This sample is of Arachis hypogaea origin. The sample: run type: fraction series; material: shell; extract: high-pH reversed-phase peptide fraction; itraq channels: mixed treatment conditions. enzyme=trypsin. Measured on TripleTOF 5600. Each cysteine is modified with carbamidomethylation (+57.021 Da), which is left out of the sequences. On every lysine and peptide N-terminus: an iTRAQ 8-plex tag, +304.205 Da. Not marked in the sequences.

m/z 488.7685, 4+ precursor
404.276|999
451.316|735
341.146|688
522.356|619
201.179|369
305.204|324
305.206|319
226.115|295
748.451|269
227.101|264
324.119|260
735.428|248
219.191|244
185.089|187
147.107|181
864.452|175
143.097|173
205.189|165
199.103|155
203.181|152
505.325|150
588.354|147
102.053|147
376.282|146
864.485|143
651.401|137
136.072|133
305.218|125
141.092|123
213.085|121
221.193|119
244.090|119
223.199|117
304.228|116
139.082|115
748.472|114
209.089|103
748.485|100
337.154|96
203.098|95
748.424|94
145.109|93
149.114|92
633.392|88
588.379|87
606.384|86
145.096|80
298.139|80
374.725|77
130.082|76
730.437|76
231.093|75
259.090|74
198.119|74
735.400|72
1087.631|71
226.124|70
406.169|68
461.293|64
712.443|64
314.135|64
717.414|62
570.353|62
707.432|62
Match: VTTEEPQDPEAK
Confidence: 99%
Also possible: none
Modifications: only the fixed ones; Chemical formula: C70[13C]14H138N20[15N]2O30; Theoretical neutral mass: 1951.0360 Da; Matched intensity: 42%; Backbone bonds with an ion: 9 of 11; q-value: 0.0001; Organism: Arachis hypogaea; Measured neutral mass: 1951.045 Da; Residues whose order the peaks leave open: P6-D8
Fragment assignments: 298.139 -> internal PEA, 341.146 -> internal PQD, 374.725 -> y4^2, 376.282 -> a1, 404.276 -> b1, 451.316 -> y1, 505.325 -> b2, 522.356 -> y2, 606.384 -> b3, 633.392 -> y3-18, 651.401 -> y3, 717.414 -> b4-18, 730.437 -> y4-18, 735.428 -> b4, 748.451 -> y4, 864.452 -> b5